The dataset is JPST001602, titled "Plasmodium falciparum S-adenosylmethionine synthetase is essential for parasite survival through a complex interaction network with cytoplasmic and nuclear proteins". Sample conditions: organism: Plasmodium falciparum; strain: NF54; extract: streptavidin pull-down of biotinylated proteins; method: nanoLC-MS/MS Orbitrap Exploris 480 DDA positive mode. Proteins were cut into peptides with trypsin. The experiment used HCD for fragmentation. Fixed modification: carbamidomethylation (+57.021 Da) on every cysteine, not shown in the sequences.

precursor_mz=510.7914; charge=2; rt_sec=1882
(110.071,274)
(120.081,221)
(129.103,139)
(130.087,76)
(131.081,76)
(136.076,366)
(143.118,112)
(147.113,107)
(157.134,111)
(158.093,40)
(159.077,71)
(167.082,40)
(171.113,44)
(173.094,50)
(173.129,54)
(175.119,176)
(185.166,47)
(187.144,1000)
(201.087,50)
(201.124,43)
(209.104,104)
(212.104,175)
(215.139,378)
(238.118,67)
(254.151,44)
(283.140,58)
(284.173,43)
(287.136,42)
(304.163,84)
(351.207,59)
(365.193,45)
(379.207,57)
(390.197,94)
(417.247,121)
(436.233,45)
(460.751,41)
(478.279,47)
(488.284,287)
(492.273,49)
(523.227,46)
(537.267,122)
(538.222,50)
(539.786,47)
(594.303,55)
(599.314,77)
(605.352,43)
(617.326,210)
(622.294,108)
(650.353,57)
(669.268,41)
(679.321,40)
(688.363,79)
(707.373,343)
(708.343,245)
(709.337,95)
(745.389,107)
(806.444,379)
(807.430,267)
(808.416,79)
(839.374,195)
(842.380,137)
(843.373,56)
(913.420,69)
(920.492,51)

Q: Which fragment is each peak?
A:
120.081 Imm-F
129.103 y1-H2O
130.087 y1-NH3
147.113 y1
187.144 a2
215.139 b2
390.197 y3
537.267 y4
650.353 y5
707.373 y6
806.444 y7

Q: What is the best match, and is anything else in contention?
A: TLVGLFNEK (99%)

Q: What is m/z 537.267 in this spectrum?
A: The peak at m/z 537.267 comes from y4, that is, the last 4 residues (FNEK), charge 1+.

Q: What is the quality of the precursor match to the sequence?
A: Theory gives m/z 510.7898; the error is then +3.0 ppm.